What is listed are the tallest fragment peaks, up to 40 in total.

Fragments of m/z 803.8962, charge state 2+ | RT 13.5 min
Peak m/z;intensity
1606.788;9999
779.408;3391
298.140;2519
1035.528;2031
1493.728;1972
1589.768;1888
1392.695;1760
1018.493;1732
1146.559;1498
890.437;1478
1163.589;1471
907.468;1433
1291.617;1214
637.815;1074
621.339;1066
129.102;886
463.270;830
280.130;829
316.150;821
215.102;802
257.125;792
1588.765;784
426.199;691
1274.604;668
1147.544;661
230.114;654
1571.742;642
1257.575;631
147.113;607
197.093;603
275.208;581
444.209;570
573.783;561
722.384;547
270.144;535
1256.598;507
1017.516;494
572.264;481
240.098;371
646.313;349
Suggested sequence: (ac)-ATTQQQQGTGTGMKK
Confidence in the match: 0.99
Mods: acetylation on the N-terminus; Elemental formula: C64H111N21O25S; Monoisotopic mass: 1605.7781 Da; Matched intensity: 83%; Bonds covered: 12 of 14
Interpreted peaks: 129.10: y(1)-H2O | 147.11: y(1) | 197.09: b(2)-H2O | 215.10: b(2) | 230.11: internal-TQ | 257.13: internal-QQ | 275.21: y(2) | 298.14: b(3)-H2O | 316.15: b(3) | 426.20: b(4)-H2O | 444.21: b(4) | 463.27: y(4) | 572.26: b(5) | 573.78: y(11)-NH3²⁺ | 621.34: y(6) | 637.82: y(12)-NH3²⁺ | 722.38: y(7) | 779.41: y(8) | 890.44: y(9)-NH3 | 907.47: y(9) | 1017.52: y(10)-H2O | 1018.49: y(10)-NH3 | 1035.53: y(10) | 1146.56: y(11)-NH3 | 1163.59: y(11) | 1274.60: y(12)-NH3 | 1392.70: y(13) | 1493.73: y(14) | 1606.79: prec

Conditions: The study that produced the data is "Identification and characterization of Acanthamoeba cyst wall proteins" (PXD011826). Sample origin: Acanthamoeba castellanii str. Neff. Proteomic identification of cyst wall proteins of Acanthamoeba castellanii from purified mature cyst walls. Biological replicates were digested in solution or in gel with trypsin or chymotrypsin and analysed by LC-MS/MS to identify lectin families. Sample details: strain: Neff; material: purified mature cyst walls. Protease: trypsin.